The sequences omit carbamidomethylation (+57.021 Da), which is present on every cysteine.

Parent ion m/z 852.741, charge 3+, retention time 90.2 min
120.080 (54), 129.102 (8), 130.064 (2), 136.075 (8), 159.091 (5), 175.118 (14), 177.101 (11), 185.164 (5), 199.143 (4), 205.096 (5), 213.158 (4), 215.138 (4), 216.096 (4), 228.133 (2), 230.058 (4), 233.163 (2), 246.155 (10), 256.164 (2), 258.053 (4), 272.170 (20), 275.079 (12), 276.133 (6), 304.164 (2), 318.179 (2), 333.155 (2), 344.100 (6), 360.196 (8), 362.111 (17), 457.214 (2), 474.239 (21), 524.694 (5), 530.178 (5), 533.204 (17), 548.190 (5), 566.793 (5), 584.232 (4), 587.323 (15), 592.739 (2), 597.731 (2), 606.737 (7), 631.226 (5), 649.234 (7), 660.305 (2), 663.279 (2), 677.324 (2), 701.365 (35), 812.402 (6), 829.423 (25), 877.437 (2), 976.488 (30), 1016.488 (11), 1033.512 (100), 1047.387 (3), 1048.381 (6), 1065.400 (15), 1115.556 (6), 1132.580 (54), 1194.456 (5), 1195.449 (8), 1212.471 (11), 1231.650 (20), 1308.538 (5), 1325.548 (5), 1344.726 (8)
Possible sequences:
#1 CNSWTSGSQGFLVVGFQNLNNAR, 0.99
Elemental formula: C110H166N34O35S | Backbone bonds with an ion: 17 of 22 | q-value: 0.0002 | Protein: Dolichyl-diphosphooligosaccharide--protein glycosyltransferase subunit WBP1 (WBP1, P33767) | Species: Saccharomyces cerevisiae
Fragment ions:
imm F 120.080
imm W 159.091
y1 175.118
int(GF-28) 177.101
int(LV-28) 185.164
int(VV) 199.143
int(GF) 205.096
int(LV) 213.158
int(SQ) 216.096
int(NL) 228.133
y2 246.155
int(VVG) 256.164
b2-17 258.053
b2 275.079
int(FQ) 276.133
int(VGF) 304.164
int(GFL) 318.179
int(QGF) 333.155
b3-18 344.100
y3 360.196
b3 362.111
y4-17 457.214
y4 474.239
b4-18 530.178
b4 548.190
y10^2+ 566.793
y5 587.323
b5-18 631.226
b5 649.234
y6 701.365
y7-17 812.402
y7 829.423
y8 976.488
y9-17 1016.488
y9 1033.512
b10-18 1047.387
b10-17 1048.381
b10 1065.400
y10-17 1115.556
y10 1132.580
b11-18 1194.456
b11-17 1195.449
b11 1212.471
y11 1231.650
b12 1325.548
y12 1344.726

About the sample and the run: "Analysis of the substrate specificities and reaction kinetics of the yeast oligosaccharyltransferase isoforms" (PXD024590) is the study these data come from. The biological source of the sample is Saccharomyces cerevisiae. Sample conditions: strain: BY4742 derivative; material: purified oligosaccharyltransferase complex; genotype: OST3 complex only (ost6 deletion, OST3 overexpression, OST4-1D4 tag); extract: tryptic peptides, EndoH deglycosylated. Protein digestion was performed with trypsin. Instrument and fragmentation method: Q Exactive, HCD.